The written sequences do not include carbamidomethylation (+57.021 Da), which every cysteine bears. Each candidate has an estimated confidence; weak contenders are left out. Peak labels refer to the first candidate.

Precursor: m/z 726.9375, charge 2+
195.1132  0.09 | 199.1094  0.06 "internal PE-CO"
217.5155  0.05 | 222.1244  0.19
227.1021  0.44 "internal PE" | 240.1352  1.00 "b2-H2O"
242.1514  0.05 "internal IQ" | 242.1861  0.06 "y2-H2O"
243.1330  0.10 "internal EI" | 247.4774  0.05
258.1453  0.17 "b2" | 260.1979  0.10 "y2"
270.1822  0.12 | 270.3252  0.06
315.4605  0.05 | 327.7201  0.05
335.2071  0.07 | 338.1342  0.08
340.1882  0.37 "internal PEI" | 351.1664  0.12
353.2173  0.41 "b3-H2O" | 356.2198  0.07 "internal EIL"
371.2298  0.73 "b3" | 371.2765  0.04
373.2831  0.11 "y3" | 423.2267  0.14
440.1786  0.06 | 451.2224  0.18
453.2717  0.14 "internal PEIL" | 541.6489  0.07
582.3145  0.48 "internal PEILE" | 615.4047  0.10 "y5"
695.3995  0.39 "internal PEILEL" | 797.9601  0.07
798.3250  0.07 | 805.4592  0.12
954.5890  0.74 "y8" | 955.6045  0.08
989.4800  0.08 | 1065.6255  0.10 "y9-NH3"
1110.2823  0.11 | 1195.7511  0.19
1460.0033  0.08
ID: EKIQPEILELIK
Estimated confidence: confident
Chemical formula: C67H117N15O20 | Error: +0.4 ppm | Bonds covered: 6 of 11 | Precursor neutral mass: 1451.860 Da | Residues whose order the peaks leave open: E1-K2, P5-I7, L8-E9, I11-K12

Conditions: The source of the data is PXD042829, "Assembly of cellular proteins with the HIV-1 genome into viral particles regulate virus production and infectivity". Sample species: Homo sapiens. Experimental condition: strain: SupT1; material: Flag immunoprecipitate from cell lysate. Peptides were produced with trypsin as the protease. MS/MS acquired on Q Exactive. Fragment m/z values are singly charged equivalents where a charge could be assigned, and as recorded otherwise.